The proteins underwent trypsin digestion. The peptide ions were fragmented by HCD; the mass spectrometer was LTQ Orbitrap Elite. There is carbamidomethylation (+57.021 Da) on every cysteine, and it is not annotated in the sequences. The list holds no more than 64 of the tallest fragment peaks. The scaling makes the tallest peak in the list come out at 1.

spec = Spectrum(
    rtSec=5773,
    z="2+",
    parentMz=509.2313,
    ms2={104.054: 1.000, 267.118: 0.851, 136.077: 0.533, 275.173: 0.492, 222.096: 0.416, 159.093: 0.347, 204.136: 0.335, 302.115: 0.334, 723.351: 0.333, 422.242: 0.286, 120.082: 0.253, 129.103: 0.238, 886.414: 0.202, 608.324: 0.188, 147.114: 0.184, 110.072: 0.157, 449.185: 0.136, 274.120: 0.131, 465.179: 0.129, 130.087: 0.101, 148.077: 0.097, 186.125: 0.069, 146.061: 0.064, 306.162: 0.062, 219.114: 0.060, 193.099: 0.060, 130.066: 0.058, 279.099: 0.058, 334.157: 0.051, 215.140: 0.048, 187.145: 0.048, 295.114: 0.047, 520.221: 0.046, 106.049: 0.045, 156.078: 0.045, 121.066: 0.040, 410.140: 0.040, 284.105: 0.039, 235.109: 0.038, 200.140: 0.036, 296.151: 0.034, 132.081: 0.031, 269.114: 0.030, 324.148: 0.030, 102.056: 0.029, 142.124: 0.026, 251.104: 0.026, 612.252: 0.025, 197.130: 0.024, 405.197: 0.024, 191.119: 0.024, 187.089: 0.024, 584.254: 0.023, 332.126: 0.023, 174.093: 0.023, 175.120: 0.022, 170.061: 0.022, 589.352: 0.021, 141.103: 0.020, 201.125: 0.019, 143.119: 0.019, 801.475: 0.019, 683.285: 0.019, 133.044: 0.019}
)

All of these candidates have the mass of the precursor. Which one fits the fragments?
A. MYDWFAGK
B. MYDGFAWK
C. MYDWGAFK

The peptide is MYDWFAGK (A).

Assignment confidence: 99%
Fragment matches: 104.05 imm M | 267.12 a2+ | 136.08 imm Y | 275.17 y3+ | 159.09 imm W | 204.14 y2+ | 302.12 int. DW | 723.35 y6+ | 422.24 y4+ | 120.08 imm F | 129.10 y1-H2O+ | 886.41 y7+ | 608.32 y5+ | 147.11 y1+ | 449.19 int. DWF | 274.12 int. DW-CO | 465.18 int. YDW | 130.09 y1-NH3+ | 186.13 y2-H2O+ | 306.16 int. WF-CO | 219.11 int. FA | 279.10 int. YD | 334.16 int. WF | 295.11 b2+ | 520.22 int. DWFA | 410.14 b3+ | 296.15 y5-NH3++ | 251.10 int. YD-CO | 612.25 int. YDWF | 405.20 int. WFA | 191.12 int. FA-CO